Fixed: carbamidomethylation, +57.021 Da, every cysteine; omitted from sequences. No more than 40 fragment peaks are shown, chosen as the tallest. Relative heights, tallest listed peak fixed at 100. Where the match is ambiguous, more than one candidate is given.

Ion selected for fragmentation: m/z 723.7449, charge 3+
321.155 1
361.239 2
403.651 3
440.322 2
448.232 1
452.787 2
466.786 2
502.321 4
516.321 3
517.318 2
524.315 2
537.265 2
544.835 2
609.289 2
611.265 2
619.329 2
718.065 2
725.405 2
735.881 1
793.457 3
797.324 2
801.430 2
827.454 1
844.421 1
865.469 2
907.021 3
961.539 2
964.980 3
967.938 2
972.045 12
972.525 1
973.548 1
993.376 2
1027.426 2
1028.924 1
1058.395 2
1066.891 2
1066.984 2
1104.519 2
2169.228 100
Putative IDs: {"KVLVQGIGHVGETLVDYLTK": "fairly confident"}
PTMs: none
Elemental formula: C99H165N25O29
Precursor mass error: -3.5 ppm
Cleavages seen: 8 of 19
From protein: Leucine dehydrogenase (SAMN05444388_10660, A0A1M5PV76)
Organism: Flavobacterium johnsoniae
Neutral mass: 2168.213 Da
Residues whose order the peaks leave open: K1-V4, G6-H9, E12-D16, T19-K20
Matched peaks: 361.239 is y_3, 440.322 is b_4, 466.786 is b_9 2+, 516.321 is b_10 2+, 524.315 is y_4, 544.835 is b_11 2+, 619.329 is y_11 2+, 718.065 is p-NH3 3+, 801.430 is y_15 2+, 865.469 is y_16 2+, 961.539 is b_18 2+, 2169.228 is p

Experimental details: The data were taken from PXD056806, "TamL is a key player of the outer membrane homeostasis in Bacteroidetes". In terms of species, the sample is from Flavobacterium johnsoniae. Conditions of this sample: medium: CYE medium. Digestion protease: trypsin. Instrument of acquisition: timsTOF Pro.